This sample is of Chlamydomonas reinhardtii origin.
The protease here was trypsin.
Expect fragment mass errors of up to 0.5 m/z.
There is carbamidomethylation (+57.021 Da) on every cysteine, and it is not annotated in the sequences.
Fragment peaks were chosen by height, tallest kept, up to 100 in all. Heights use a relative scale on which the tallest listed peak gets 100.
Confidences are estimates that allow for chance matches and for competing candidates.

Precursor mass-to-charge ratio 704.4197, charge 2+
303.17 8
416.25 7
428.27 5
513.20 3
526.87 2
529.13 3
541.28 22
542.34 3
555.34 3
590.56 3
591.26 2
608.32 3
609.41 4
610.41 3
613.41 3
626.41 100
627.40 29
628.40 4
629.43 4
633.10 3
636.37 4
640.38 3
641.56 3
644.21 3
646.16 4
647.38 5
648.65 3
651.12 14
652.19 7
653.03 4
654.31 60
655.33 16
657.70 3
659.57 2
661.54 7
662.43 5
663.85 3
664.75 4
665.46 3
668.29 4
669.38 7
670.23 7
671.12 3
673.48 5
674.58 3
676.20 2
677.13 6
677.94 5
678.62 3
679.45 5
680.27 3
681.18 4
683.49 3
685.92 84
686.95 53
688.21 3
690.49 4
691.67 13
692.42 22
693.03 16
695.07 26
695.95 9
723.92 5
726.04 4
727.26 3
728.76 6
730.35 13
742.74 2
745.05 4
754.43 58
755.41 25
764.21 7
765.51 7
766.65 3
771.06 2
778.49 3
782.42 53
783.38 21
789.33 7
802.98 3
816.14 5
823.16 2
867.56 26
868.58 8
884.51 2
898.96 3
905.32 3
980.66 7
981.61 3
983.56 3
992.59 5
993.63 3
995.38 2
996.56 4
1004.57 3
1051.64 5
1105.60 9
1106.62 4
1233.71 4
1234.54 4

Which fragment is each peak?
303.17 y2 +QR | 416.25 y3 +L | 626.41 y5 +PL | 754.43 y6 +Q | 867.56 y7 +L | 980.66 y8 +L | 1051.64 y9 +A | 428.27 b5 | 541.28 b6 +L | 654.31 b7 +L | 782.42 b8 +Q | 992.59 b10 +PL | 1105.60 b11 +L | 1233.71 b12 +Q | 609.41 y5-NH3 | 636.37 b7-H2O | 542.34 b6 13C | 627.40 y5 13C | 655.33 b7 13C | 755.41 y6 13C | 783.38 b8 13C | 868.58 y7 13C | 981.61 y8 13C | 993.63 b10 13C | 1106.62 b11 13C | 1234.54 b12 13C

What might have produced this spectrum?
  GAVEALLQPLLQR, probability 0.99

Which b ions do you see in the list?
b5, b6, b7, b8, b10, b11 and b12.

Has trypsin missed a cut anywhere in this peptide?
The peptide contains none.